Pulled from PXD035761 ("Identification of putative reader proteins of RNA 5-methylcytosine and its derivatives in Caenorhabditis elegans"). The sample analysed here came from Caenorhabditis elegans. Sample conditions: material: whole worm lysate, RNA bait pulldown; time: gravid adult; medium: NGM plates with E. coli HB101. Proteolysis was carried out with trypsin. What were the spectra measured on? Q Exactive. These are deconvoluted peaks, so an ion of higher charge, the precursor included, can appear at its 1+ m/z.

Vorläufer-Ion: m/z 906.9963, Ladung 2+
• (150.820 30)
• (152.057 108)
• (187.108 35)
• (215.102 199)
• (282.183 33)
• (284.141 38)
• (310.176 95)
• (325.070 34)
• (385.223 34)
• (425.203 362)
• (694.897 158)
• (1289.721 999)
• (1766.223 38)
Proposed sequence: [-17.0265]-QVVDVPSFIVRLDSQK - low
Assignments: 187.108: internal VD-28 | 215.102: internal VD | 282.183: a3 | 310.176: b3 | 385.223: internal RLD | 425.203: b4 | 694.897: y12(2+) | 1289.721: y11